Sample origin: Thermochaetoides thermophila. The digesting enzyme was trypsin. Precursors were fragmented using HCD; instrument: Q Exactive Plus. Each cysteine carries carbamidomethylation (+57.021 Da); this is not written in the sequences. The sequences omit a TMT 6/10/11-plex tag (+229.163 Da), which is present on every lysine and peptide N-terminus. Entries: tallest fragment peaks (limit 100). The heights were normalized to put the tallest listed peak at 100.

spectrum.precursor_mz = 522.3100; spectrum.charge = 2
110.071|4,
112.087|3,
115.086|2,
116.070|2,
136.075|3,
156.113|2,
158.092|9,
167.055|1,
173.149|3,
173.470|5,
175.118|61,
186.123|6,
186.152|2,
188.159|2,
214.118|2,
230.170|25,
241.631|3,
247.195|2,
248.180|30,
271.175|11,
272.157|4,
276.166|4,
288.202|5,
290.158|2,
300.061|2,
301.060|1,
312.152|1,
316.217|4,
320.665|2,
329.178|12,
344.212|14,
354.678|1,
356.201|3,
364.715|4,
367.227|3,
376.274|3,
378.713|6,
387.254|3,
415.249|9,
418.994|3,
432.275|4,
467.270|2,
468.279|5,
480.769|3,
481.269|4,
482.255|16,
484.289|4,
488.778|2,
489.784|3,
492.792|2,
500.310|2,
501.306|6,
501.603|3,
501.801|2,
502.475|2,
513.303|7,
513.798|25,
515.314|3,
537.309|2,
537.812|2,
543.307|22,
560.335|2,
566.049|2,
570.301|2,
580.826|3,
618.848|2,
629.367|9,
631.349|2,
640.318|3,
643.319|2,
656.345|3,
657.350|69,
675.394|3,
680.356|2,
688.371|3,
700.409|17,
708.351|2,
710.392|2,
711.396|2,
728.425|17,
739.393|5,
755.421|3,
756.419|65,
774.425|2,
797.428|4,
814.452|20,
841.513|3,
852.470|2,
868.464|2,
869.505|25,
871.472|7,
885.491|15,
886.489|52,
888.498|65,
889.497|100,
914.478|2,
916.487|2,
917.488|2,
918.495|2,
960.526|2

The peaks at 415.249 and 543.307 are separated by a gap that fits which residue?
The gap amounts to 128.058; the matching residue is glutamine (Q) at residue mass 128.059.

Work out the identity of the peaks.
| m/z | ion |
|---|---|
| 112.087 | imm. R-NH3 |
| 158.092 | y1-NH3 |
| 175.118 | y1 |
| 186.123 | internal NV-CO |
| 214.118 | internal NV |
| 230.170 | whole tag |
| 271.175 | y2-NH3 |
| 288.202 | y2 |
| 316.217 | a1 |
| 344.212 | b1 |
| 387.254 | a2 |
| 415.249 | b2 |
| 484.289 | y4-NH3 |
| 513.303 | prec-H2O++ |
| 513.798 | prec-NH3++ |
| 515.314 | a3 |
| 543.307 | b3 |
| 629.367 | y5 |
| 640.318 | b4-NH3 |
| 657.350 | b4 |
| 700.409 | y6 |
| 728.425 | a5 |
| 739.393 | b5-NH3 |
| 756.419 | b5 |
| 841.513 | a6 |
| 852.470 | b6-NH3 |
| 869.505 | b6 |

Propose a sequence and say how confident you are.
NAQNVIR (prob. 0.99)

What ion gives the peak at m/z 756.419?
m/z 756.419, ion b5, the first 5 residues (NAQNV), charge 1+.

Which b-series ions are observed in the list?
b1, b2, b3, b4, b5 and b6.